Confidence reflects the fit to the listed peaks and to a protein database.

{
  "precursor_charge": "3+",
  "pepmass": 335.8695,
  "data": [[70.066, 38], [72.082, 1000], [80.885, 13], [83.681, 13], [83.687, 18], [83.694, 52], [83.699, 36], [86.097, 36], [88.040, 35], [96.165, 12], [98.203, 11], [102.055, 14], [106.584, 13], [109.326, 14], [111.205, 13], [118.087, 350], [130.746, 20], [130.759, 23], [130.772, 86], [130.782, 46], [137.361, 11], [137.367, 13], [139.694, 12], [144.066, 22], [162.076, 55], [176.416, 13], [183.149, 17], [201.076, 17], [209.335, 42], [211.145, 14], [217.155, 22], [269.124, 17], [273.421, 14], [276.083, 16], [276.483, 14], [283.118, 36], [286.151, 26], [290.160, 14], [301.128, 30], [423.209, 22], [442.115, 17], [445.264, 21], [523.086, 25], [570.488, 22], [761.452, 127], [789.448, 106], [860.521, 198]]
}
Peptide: ERHRPLVV
Reliability: 98%
Other contenders: nothing close
Backbone bonds with an ion: 5 of 7; Source protein: Protein CBFA2T3 (CBFA2T3, O75081); Position in protein: 367-374; Precursor neutral mass: 1004.587 Da
Peak identities: V immonium 72.082, y1+ 118.087, a6+ 761.452, b6+ 789.448, P immonium 70.066, L/I immonium 86.097, b2+ 286.151, y2+ 217.155, b3+ 423.209, b2-NH3+ 269.124, internal PL-CO 183.149, internal PL 211.145, b4++ 290.160, a1+ 102.055

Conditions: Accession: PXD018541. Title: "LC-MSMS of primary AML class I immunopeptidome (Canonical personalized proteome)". organism=Homo sapiens. Sample conditions: material: leukemic blasts; clinical group: acute myeloid leukemia; extract: MHC class I peptides. Protease treatment was omitted before the peptides were measured. MS instrument: Q Exactive HF.